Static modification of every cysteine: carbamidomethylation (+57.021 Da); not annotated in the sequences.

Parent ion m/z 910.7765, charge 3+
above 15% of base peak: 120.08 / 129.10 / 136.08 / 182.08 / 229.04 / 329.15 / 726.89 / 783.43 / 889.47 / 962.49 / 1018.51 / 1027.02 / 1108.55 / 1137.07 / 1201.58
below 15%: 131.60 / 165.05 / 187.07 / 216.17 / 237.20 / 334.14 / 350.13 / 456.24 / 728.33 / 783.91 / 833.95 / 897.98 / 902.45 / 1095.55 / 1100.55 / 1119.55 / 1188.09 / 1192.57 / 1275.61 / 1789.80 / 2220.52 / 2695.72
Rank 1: KTKPIWTRNPDDITQEEYGEFY
P(correct): 0.90
Modified residues: none | Elemental formula: C124H180N30O40 | Theoretical neutral mass: 2729.2973 Da | Backbone bonds with an ion: 10 of 21 | Protein match: Heat shock protein HSP 90-beta (HSP90AB1, P08238) | Taxon: Homo sapiens | Neutral mass: 2729.308 Da | Residues the ladder does not order: K1-D12
Marked peaks: {"y1": 182.08, "y2": 329.15, "b12(2+)": 726.89, "b13(2+)": 783.43, "b14(2+)": 833.95, "b15(2+)": 897.98, "b16(2+)": 962.49, "b17(2+)": 1027.02, "b18(2+)": 1108.55, "b19(2+)": 1137.07, "b20(2+)": 1201.58, "b15-17(2+)": 889.47, "b17-17(2+)": 1018.51, "b20-18(2+)": 1192.57, "internal-GE": 187.07, "internal-GEF": 334.14, "internal-EYG": 350.13, "imm. F": 120.08, "imm. Y": 136.08}

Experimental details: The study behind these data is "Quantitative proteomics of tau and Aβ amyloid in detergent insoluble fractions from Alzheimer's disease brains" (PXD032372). The analysed material came from Homo sapiens. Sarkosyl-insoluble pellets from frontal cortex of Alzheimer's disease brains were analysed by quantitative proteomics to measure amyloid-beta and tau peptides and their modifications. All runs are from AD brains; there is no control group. Sample details: material: frontal cortex; clinical group: Alzheimer's disease. The digesting enzyme was Lys-N. Peptides were fragmented with HCD and the spectra were recorded on Orbitrap Eclipse.